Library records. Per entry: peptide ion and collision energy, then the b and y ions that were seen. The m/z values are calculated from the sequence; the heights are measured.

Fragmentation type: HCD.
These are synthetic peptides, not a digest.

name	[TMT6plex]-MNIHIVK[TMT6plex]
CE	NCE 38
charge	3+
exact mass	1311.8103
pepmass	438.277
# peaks
> mass:361.211; ab:15; ion:b1
> mass:363.202; ab:25; ion:b4 2+
> mass:363.247; ab:4; ion:y4 2+
> mass:376.276; ab:57; ion:y1
> mass:419.744; ab:2; ion:b5 2+
> mass:475.254; ab:100; ion:b2
> mass:475.344; ab:98; ion:y2
> mass:588.338; ab:84; ion:b3
> mass:588.428; ab:39; ion:y3
> mass:725.397; ab:10; ion:b4
END

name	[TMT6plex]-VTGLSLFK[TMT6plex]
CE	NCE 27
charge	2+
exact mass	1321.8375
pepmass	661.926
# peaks
> mass:329.239; ab:100; ion:b1
> mass:376.276; ab:39; ion:y1
> mass:430.286; ab:27; ion:b2
> mass:487.308; ab:9; ion:b3
> mass:523.344; ab:29; ion:y2
> mass:600.392; ab:28; ion:b4
> mass:636.428; ab:12; ion:y3
> mass:687.424; ab:14; ion:b5
> mass:723.460; ab:20; ion:y4
> mass:800.508; ab:10; ion:b6
> mass:836.544; ab:3; ion:y5
> mass:893.566; ab:10; ion:y6
> mass:947.576; ab:6; ion:b7
> mass:994.613; ab:27; ion:y7
END

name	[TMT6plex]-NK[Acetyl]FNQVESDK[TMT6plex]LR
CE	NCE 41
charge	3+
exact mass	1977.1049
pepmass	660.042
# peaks
> mass:175.119; ab:69; ion:y1
> mass:257.663; ab:17; ion:b2 2+
> mass:288.203; ab:11; ion:y2
> mass:323.234; ab:50; ion:y3 2+
> mass:344.213; ab:39; ion:b1
> mass:388.219; ab:5; ion:b4 2+
> mass:424.264; ab:13; ion:y5 2+
> mass:452.248; ab:13; ion:b5 2+
> mass:514.319; ab:100; ion:b2
> mass:645.461; ab:26; ion:y3
> mass:659.370; ab:7; ion:y9 2+
> mass:661.387; ab:39; ion:b3
> mass:732.904; ab:5; ion:y10 2+
> mass:760.488; ab:5; ion:y4
> mass:775.430; ab:44; ion:b4
> mass:847.520; ab:14; ion:y5
> mass:902.504; ab:17; ion:b11 2+
> mass:903.489; ab:31; ion:b5
> mass:976.562; ab:20; ion:y6
> mass:1002.557; ab:7; ion:b6
> mass:1075.631; ab:10; ion:y7
> mass:1317.732; ab:9; ion:y9
> mass:1333.659; ab:6; ion:b9
END